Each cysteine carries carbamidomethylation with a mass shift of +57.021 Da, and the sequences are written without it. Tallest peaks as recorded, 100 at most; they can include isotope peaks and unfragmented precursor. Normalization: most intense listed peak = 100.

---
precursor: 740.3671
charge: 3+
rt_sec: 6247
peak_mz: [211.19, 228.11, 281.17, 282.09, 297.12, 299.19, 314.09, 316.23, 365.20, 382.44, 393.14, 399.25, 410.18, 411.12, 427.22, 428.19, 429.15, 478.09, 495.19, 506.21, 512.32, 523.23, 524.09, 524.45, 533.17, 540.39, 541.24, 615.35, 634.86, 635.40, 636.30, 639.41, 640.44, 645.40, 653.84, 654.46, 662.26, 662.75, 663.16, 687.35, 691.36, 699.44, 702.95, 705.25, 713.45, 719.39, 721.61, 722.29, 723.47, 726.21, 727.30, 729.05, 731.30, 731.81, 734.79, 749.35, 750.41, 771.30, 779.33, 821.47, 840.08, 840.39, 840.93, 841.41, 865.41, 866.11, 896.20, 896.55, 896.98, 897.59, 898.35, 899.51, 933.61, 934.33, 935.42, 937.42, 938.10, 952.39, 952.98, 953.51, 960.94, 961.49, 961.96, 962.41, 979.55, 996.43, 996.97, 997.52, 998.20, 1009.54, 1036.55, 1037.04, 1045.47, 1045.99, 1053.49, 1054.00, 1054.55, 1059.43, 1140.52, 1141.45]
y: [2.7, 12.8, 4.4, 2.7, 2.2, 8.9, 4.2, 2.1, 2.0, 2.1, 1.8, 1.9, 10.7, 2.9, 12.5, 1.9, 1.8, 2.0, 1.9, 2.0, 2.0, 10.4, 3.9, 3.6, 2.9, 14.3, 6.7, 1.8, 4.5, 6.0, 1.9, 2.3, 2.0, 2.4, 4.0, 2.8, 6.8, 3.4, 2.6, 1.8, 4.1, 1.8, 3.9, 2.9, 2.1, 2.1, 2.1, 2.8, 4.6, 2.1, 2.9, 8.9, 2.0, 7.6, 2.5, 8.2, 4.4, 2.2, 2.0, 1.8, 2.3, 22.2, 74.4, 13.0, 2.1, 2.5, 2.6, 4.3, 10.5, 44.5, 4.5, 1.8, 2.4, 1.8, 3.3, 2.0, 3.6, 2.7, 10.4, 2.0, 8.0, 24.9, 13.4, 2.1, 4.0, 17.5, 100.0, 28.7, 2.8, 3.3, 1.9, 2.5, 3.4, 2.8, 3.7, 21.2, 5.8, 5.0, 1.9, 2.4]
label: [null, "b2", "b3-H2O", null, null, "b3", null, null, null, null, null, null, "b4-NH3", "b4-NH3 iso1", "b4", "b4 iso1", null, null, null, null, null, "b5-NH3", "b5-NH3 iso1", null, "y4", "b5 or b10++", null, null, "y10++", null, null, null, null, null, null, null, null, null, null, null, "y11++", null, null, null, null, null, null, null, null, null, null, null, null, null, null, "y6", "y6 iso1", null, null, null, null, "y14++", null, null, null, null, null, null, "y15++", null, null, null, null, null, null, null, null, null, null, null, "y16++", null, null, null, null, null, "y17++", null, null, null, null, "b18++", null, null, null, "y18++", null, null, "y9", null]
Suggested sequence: INAQLPNSLKDEFSEWAEK (near certain, 99%)
Mods: none
Molecular formula: C99H151N25O33
Calculated mass: 2218.0906 Da
Precursor error: -5.0 ppm
Bonds covered: 11 of 18
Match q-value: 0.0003
Source protein: Protein kinase domain-containing protein (AB1Y20_020725, A0AB34JY93)

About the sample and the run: This sample is of Prymnesium parvum origin. Experimental condition: strain: 12B1; material: lyophilized cell pellet; extract: tryptic peptides (urea/SDS lysate). Peptides were produced with trypsin as the protease. Instrument: Orbitrap Fusion, CID. Low-resolution MS/MS; allow 0.5 m/z on fragment masses.